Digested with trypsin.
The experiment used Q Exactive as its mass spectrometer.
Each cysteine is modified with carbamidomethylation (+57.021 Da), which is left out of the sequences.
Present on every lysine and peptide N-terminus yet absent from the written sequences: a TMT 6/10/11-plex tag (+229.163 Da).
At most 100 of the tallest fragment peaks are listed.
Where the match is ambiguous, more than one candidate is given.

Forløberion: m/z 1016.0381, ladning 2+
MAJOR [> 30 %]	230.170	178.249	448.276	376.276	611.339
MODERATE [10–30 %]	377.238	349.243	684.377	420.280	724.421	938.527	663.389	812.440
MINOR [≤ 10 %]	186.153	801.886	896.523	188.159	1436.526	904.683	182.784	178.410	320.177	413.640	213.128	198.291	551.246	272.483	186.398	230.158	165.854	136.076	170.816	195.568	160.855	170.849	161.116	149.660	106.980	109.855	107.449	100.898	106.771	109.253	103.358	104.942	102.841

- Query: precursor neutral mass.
  Evaluating 2 × (m/z − 1.00728) gives 2030.062 Da.

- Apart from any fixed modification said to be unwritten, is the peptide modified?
  None.

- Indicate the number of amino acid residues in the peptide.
  Residues: 14.

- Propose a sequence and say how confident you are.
  FAYIVDLDSDTADK, 99%

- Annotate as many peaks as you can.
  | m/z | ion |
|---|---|
| 136.076 | Y immonium |
| 230.170 | intact tag |
| 349.243 | a1 |
| 376.276 | y1 |
| 377.238 | b1 |
| 420.280 | a2 |
| 448.276 | b2 |
| 611.339 | b3 |
| 663.389 | y4 |
| 724.421 | b4 |